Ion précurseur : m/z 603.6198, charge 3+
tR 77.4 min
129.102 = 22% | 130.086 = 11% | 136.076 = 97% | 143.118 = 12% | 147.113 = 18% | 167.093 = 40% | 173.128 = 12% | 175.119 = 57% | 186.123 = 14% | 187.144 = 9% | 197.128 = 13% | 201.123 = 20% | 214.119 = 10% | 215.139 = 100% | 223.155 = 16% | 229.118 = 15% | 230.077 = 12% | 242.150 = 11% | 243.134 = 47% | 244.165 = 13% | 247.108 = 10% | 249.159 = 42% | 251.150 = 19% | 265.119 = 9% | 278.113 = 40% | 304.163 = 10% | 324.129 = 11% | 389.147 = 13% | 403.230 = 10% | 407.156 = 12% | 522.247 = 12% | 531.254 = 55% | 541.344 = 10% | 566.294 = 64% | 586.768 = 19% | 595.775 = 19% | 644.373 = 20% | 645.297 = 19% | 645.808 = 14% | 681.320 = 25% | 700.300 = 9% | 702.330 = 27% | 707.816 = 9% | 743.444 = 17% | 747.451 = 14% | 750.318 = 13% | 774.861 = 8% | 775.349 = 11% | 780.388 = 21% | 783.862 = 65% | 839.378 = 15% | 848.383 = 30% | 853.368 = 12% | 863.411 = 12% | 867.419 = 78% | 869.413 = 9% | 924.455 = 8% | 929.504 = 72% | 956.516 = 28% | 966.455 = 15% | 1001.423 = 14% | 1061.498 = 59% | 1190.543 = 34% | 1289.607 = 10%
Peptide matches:
1. IEYNVEH(cam)SVDYVER (confidence 75%)
Measured neutral mass: 1807.838 Da
What each peak is: 175.12 [y1], 304.16 [y2], 403.23 [y3], 566.29 [y4], 681.32 [y5], 780.39 [y6], 867.42 [y7], 1061.50 [y8], 531.25 [y8^2+], 1190.54 [y9], 595.78 [y9^2+], 1289.61 [y10], 702.33 [y11^2+], 783.86 [y12^2+], 848.38 [y13^2+], 243.13 [b2], 522.25 [y8-H2O^2+], 586.77 [y9-H2O^2+], 774.86 [y12-H2O^2+], 775.35 [y12-NH3^2+], 839.38 [y13-H2O^2+], 215.14 [a2], 186.12 [int. NV-CO], 201.12 [int. VE-CO], 214.12 [int. NV], 229.12 [int. VE], 278.11 [int. YN], 324.13 [int. EH(cam)], 389.15 [int. EYN-H2O], 407.16 [int. EYN], 136.08 [Y immonium]

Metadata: Sample source (organism): Mus musculus. The sample: genotype: wild type. Digest: trypsin. Precursors were fragmented using HCD; instrument: Q Exactive Plus.